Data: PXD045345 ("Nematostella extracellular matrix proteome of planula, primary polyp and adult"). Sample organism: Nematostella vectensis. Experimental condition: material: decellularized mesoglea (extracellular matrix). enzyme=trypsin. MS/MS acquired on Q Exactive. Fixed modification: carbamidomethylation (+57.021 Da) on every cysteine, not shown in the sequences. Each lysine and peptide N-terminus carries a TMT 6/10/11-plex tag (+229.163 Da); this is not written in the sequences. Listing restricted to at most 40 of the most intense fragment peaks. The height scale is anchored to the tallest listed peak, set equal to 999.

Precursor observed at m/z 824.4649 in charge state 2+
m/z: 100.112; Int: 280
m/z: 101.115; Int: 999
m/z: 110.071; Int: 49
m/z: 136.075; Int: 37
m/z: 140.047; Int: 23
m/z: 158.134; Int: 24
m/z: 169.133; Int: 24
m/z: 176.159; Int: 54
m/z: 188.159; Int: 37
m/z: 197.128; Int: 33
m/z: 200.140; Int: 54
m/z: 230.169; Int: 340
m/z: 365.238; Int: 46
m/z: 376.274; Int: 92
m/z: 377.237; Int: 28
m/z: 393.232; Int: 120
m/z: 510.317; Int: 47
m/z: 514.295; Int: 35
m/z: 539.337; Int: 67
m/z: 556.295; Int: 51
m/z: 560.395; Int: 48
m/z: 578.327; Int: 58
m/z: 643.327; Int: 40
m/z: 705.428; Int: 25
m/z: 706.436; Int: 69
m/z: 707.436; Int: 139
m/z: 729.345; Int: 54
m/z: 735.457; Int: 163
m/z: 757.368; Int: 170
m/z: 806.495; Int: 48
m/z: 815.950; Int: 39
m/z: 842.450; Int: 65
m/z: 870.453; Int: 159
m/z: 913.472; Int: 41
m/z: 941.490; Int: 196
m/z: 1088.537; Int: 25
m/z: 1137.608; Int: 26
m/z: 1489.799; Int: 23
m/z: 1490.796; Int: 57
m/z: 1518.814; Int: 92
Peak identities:
cleaved tag: 230.169
y1: 376.274
immonium H: 110.071
y3: 560.395
p-17^2+: 815.950
b2: 514.295
b1: 377.237
b7: 1088.537
Putative peptide: FHMQTVDALK [0.90]
Mods: only the fixed ones | Chemical formula: C69[13C]8H124N16[15N]2O19S | Calculated mass: 1646.9220 Da | Cleavages seen: 4 of 9 | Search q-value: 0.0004 | Protein's organism: Nematostella vectensis | Neutral mass: 1646.915 Da | Stretches of unproven order: M3-D7, A8-L9